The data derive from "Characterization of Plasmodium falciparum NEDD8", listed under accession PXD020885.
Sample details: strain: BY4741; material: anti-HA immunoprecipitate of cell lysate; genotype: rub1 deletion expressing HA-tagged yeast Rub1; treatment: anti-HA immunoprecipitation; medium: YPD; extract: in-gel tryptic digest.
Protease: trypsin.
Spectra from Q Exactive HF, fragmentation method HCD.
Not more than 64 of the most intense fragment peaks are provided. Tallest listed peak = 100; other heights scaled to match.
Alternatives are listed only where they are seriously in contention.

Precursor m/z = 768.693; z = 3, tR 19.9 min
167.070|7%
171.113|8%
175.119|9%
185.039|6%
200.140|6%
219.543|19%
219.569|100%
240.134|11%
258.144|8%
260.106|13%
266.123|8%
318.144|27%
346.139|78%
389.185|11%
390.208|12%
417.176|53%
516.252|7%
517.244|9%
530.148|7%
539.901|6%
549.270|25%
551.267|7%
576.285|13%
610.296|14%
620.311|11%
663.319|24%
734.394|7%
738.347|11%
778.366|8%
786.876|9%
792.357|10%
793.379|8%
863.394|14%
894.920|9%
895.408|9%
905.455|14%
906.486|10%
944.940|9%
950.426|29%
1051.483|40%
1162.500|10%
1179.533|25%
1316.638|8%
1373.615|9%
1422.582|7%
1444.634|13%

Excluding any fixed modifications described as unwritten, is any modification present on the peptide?
The answer is yes: cyclisation to pyroglutamate on the N-terminus.

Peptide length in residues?
Residues: 22.

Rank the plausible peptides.
1. [Gln->pyro-Glu]-QAYAVSEKAGHQTSAESWGTGR: very strong, 99%

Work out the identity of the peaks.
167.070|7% ?
171.113|8% internal-AV
175.119|9% y1
185.039|6% ?
200.140|6% internal-KA
219.543|19% ?
219.569|100% ?
240.134|11% internal-EK-H2O
258.144|8% internal-EK
260.106|13% ?
266.123|8% internal-HQ
318.144|27% a3
346.139|78% b3
389.185|11% ?
390.208|12% y4
417.176|53% b4
516.252|7% b5
517.244|9% y10-H2O(2+)
530.148|7% ?
539.901|6% ?
549.270|25% ?
551.267|7% ?
576.285|13% y5
610.296|14% ?
620.311|11% ?
663.319|24% y6
734.394|7% ?
738.347|11% ?
778.366|8% y15-NH3(2+)
786.876|9% y15(2+)
792.357|10% y7
793.379|8% ?
863.394|14% y8
894.920|9% y17(2+)
895.408|9% ?
905.455|14% ?
906.486|10% ?
944.940|9% ?
950.426|29% y9
1051.483|40% y10
1162.500|10% y11-NH3
1179.533|25% y11
1316.638|8% ?
1373.615|9% y13
1422.582|7% ?
1444.634|13% y14

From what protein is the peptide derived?
Large ribosomal subunit protein uL4A (RPL4A, P10664), residues 48 to 69; the same sequence is also encoded elsewhere (other genes: 1).